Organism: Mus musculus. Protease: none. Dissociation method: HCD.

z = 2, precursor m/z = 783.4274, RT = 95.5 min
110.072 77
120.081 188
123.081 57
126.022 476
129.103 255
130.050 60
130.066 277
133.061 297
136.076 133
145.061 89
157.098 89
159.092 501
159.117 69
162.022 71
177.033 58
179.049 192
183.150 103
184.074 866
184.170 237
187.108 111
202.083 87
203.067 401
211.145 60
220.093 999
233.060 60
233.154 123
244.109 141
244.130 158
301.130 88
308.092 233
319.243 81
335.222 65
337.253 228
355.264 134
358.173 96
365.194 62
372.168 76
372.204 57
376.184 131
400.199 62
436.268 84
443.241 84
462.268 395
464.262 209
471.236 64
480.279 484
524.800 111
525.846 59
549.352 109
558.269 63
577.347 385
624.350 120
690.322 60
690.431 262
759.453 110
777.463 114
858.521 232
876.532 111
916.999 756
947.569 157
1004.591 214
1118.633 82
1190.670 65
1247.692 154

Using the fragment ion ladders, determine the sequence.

Precursor m/z 783.4274 at 2+ works out to 1564.840 Da neutral mass.

y ladder, starting at 19.018 for water plus a proton, read from the C-terminus:
y1 133.061: +114.043 = N
y2 220.093: +87.032 = S
y? 376.184: +156.091 = a mass that would fit R, or G + V
y? 690.322: +314.138 = a mass that would fit Q + W
Spacing between the final y ion and MH+: 875.53 = an unread stretch

b fragments, read from the N-terminus, starting with one proton (1.007):
b? 464.262: +463.255 = an unread stretch
b? 577.347: +113.085 = L/I
b? 690.431: +113.084 = L/I
b? 777.463: +87.032 = S
b? 876.532: +99.069 = V
b? 947.569: +71.037 = A
b? 1004.591: +57.022 = G
b? 1190.670: +186.079 = W
b? 1247.692: +57.022 = G
From the last b ion to the whole peptide (MH+ - H2O): 300.14 = an unread stretch

The complement of y 220.093 lies 99.07 from b 1247.692: V

Partial sequence: {463.255}LLSVAGWGVSN. L stands for leucine or isoleucine, which have the same mass.

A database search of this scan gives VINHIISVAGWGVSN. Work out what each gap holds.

463.255: VINH, 463.254 by calculation
Whole peptide: calculated 1564.836 Da, measured 1564.840.

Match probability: 0.99
What each peak is:
imm(H) 110.072
y1 133.061
imm(W) 159.092
y2-H2O 202.083
y2-NH3 203.067
y2 220.093
GVS internal 244.130
GWG internal 301.130
y4-H2O 358.173
INH internal 365.194
AGWG internal 372.168
y4 376.184
GWGV internal 400.199
a4 436.268
b4 464.262
a5 549.352
b5 577.347
b12++ 624.350
y7 690.322
b6 690.431
b7-H2O 759.453
b7 777.463
b8-H2O 858.521
b8 876.532
b9 947.569
b10 1004.591
b11 1190.670
b12 1247.692